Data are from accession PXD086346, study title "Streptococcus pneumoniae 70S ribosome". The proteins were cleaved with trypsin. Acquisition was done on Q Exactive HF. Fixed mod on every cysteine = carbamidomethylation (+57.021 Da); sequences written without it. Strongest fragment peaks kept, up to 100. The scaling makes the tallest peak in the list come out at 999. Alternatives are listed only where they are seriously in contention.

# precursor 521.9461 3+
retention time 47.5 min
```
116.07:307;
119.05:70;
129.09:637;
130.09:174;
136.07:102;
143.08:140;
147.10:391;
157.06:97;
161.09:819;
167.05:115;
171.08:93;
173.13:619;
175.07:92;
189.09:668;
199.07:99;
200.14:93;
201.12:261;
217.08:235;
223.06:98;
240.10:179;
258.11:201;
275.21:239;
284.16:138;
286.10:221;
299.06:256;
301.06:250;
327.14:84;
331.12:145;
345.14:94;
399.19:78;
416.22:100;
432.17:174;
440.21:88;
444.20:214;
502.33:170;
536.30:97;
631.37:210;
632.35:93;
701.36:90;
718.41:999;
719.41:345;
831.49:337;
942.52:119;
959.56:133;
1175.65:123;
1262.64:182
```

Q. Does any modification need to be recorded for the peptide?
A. No modification to report.

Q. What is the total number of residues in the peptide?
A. A total of 14 residues.

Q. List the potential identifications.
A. TSISSEQISENLKK
Chance of being right: 99%
Alternative assignments: none in contention

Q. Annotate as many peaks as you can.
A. 130.09 y1-NH3; 157.06 SS-H2O internal; 161.09 a2; 171.08 b2-H2O; 173.13 SI-CO internal; 175.07 SS internal; 189.09 b2; 199.07 SE-H2O internal; 201.12 SI internal; 217.08 SE internal; 240.10 EQ-H2O internal; 258.11 EQ internal; 275.21 y2; 284.16 b3-H2O; 345.14 SEQ internal; 432.17 SSEQ internal; 502.33 y4; 631.37 y5; 718.41 y6; 831.49 y7; 942.52 y8-NH3; 959.56 y8; 1175.65 y10; 1262.64 y11

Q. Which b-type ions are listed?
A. b2.

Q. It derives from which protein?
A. Penicillin-binding protein 1B (pbp1B, A0A0H2URX1), residues 126 to 139.

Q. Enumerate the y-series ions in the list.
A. y2, y4, y5, y6, y7, y8, y10 and y11.

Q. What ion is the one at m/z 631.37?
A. The signal at m/z 631.37 is annotated y5: the last 5 residues (ENLKK), charge 1+.